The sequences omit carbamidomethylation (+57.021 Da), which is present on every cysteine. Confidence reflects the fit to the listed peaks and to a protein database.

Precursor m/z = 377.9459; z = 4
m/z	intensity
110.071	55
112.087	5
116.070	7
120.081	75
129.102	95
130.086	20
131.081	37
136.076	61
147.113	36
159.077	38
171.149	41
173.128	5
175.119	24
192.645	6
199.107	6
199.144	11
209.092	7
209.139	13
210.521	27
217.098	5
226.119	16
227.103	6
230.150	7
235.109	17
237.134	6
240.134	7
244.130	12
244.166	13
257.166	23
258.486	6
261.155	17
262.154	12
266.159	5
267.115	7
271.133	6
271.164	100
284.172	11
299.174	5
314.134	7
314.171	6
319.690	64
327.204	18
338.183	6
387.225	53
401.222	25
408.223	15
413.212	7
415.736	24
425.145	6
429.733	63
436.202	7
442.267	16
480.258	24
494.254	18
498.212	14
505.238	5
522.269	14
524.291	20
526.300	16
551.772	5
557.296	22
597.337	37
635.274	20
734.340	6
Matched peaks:
112.087: Imm-R-NH3
120.081: Imm-F
129.102: y1-H2O
130.086: y1-NH3
131.081: y2^2
136.076: Imm-Y
147.113: y1
199.107: int(EP-CO)
209.092: int(EP-H2O)
227.103: int(EP)
244.130: y2-NH3
261.155: y2
271.164: b4^2
319.690: b5^2
401.222: b6^2
408.223: y3
429.733: b7^2
436.202: y7^2
494.254: b8^2
505.238: y4-NH3
522.269: y4
524.291: b4-NH3
Rank 1: RRVEPYGENFNK (99%)
Formula: C66H101N21O20; Monoisotopic mass: 1507.7532 Da; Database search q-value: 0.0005; Protein match: Apolipoprotein A-IV (APOA4, P06727); Order not fixed by the main ion series: R1-E4

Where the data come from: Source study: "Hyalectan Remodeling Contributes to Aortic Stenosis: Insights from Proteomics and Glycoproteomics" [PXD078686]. Sample species: Homo sapiens. Conditions of this sample: material: aortic valve leaflet; extract: 4 M guanidine hydrochloride extract (core matrisome), deglycosylated. Enzyme: trypsin. Instrument: Q Exactive HF, HCD.